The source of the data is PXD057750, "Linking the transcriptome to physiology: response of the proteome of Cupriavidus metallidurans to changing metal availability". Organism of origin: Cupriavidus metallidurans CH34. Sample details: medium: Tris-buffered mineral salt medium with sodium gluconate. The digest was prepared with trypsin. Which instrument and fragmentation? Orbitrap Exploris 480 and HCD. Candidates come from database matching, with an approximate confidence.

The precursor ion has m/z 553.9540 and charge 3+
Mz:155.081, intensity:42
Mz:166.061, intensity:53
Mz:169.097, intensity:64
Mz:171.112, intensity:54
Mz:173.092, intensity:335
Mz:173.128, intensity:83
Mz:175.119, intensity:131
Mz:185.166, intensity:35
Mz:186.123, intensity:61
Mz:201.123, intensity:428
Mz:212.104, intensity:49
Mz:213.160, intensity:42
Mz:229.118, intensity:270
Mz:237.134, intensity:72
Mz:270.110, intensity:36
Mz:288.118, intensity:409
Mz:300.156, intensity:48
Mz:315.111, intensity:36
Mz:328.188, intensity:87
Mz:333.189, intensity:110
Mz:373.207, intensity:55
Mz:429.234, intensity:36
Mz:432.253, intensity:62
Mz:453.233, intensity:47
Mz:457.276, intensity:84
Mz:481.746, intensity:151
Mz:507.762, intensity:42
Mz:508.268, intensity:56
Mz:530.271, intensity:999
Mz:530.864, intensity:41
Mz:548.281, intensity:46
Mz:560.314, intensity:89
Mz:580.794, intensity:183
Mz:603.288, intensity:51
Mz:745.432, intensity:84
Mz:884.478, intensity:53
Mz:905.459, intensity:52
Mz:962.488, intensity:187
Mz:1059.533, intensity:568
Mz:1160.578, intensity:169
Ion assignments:
* 530.271 = y(9)^2
* 1059.533 = y(9)
* 201.123 = VT internal
* 288.118 = b(3)
* 173.092 = b(2)
* 229.118 = DI internal
* 962.488 = y(8)
* 580.794 = y(10)^2
* 1160.578 = y(10)
* 481.746 = y(8)^2
* 175.119 = y(1)
* 333.189 = y(3)
* 560.314 = y(5)
* 328.188 = DIV internal
* 745.432 = y(6)
* 173.128 = VT-CO internal
* 432.253 = y(4)
* 905.459 = y(7)
* 300.156 = ADI internal
* 453.233 = y(7)^2
* 548.281 = p-NH3^3
* 213.160 = IV internal
* 155.081 = b(2)-H2O
* 429.234 = DIVT internal
* 315.111 = PGC[+57.0215] internal
* 270.110 = b(3)-H2O
* 185.166 = IV-CO internal
Assignment: TADIVTPGC[+57.0215]K[+57.0215]QVGTR
Confidence: highly likely, 90%
Not ruled out: none
Formula: C68H118N22O24S
Precursor error: -0.5 ppm
Backbone bonds with an ion: 11 of 14
Protein match: 3-isopropylmalate dehydrogenase (leuB, Q1LKH7)
Location: 331-345
Organism: Cupriavidus metallidurans
Order not shown by the fragments: T1-A2, I4-V5, G13-T14